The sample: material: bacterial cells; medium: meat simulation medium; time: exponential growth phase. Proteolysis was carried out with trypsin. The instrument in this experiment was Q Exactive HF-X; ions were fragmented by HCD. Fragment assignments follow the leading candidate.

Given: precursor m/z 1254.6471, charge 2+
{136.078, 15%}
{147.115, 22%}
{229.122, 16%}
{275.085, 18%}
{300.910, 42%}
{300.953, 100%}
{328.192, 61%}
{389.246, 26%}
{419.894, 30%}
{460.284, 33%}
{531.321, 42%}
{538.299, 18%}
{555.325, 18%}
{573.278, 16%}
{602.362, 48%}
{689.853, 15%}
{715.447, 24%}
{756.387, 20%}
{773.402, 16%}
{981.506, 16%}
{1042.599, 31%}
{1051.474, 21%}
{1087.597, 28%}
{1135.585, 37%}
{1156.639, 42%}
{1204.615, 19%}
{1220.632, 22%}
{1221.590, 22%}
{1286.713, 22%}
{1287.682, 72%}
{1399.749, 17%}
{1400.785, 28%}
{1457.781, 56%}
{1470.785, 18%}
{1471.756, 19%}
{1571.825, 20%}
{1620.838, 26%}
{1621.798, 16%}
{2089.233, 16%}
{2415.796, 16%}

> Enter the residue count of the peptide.
The peptide is 24 residues long.

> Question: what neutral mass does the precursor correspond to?
First m/z − 1.00728, then × 2: 2507.280 Da.

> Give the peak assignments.
y1+ 147.115, y3+ 389.246, y4+ 460.284, y5+ 531.321, y6+ 602.362, y7+ 715.447, y11+ 1042.599, y12+ 1156.639, y13+ 1287.682, y14+ 1400.785, y15+ 1457.781, y16+ 1620.838, b2+ 229.122, b3+ 328.192, b5+ 555.325, b7+ 773.402, b9+ 1051.474, b11+ 1221.590, b5-NH3+ 538.299, Y immonium 136.078

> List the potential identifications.
1. LDVINMSDYGLMNGGNVLAAALEK (secure)

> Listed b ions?
b2, b3, b5, b7, b9 and b11.

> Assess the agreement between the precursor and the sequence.
A theoretical m/z of 1254.6273 puts the error at +15.8 ppm.

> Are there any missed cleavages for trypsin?
Missed sites: 0.

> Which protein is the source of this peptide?
Oligo-alpha-mannoside phosphotransferase system enzyme IIB (gmuB, A0A1D2KES4, Brochothrix thermosphacta), residues 80 to 103.